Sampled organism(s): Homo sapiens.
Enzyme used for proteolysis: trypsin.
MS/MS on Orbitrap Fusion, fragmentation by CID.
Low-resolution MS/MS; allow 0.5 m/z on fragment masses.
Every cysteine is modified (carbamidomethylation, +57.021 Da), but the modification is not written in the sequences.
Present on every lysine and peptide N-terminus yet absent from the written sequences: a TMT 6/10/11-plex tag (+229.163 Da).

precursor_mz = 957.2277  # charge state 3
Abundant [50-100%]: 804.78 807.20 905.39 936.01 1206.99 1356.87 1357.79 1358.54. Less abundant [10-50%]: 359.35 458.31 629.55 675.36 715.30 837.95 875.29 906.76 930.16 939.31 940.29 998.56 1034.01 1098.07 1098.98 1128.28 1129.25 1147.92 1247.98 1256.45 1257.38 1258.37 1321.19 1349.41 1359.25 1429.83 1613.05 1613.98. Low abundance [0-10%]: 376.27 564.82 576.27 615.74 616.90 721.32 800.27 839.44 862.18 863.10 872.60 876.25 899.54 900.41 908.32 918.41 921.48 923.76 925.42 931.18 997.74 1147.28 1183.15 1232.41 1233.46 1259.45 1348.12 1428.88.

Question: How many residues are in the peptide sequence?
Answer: 18 residues in total.

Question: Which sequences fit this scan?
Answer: EVPSKEEPSPVKAEVAEK [0.99]

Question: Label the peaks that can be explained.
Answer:
y1: 376.27
y3: 576.27
y4: 675.36
y6: 875.29
y7: 1232.41
y7++: 616.90
y9: 1428.88
y9++: 715.30
y11++: 807.20
y13++: 936.01
y16++: 1206.99
y16+++: 804.78
y17++: 1256.45
y17+++: 837.95
b2: 458.31
b6: 1128.28
b6++: 564.82
b7: 1257.38
b7++: 629.55
b9++: 721.32
b12++: 998.56
b13++: 1034.01
b14++: 1098.07
b15++: 1147.92
b16++: 1183.15
b17++: 1247.98
y6 isotope: 876.25
b7 isotope: 1258.37

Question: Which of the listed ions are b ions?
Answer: b2, b6, b7, b9, b12, b13, b14, b15, b16 and b17.

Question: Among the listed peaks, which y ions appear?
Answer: y1, y3, y4, y6, y7, y9, y11, y13, y16 and y17.

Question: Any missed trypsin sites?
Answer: The count is 2, after K5 and K12.